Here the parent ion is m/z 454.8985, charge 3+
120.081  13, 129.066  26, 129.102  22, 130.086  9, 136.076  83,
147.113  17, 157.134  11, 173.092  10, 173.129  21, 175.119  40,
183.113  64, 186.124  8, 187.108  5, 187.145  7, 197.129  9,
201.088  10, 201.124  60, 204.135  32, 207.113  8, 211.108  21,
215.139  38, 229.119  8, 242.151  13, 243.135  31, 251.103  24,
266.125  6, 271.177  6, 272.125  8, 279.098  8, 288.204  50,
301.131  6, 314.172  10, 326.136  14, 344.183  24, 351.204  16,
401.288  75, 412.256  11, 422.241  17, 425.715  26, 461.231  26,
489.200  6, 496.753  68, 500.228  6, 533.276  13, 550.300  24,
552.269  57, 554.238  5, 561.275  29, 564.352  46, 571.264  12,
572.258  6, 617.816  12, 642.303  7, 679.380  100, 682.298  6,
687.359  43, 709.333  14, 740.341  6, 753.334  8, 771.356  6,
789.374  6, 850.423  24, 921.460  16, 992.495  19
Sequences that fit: {"GALEAAYHQAFGK": "99%"}
Precursor error: +0.6 ppm | Explained intensity: 53% | Bonds covered: 11 of 12 | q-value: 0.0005 | Precursor neutral mass: 1361.674 Da | Peptide ends: one end was not made by the enzyme
Identified fragments: 136.076 = immonium Y, 496.753 = y9++, 552.269 = y10-H2O++, 687.359 = y6, 215.139 = internal LE-CO, 204.135 = y2, 243.135 = internal LE, 561.275 = y10++, 461.231 = y8++, 425.715 = y7++, 129.066 = b2, 550.300 = y5, 344.183 = y6++, 850.423 = y7, 129.102 = y1-H2O, 992.495 = y9, 422.241 = y4, 147.113 = y1, 921.460 = y8, 351.204 = y3, 242.151 = b3, 120.081 = immonium F, 533.276 = y5-NH3, 617.816 = y11++, 314.172 = internal ALE, 173.092 = internal EA-CO, 201.088 = internal EA, 130.086 = y1-NH3, 186.124 = y2-H2O, 272.125 = internal EAA, 266.125 = internal HQ, 301.131 = internal YH, 500.228 = internal AYHQ, 187.108 = y2-NH3

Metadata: Species: Arabidopsis thaliana. Proteolysis: trypsin. Run on Orbitrap Fusion Lumos, fragmented with HCD.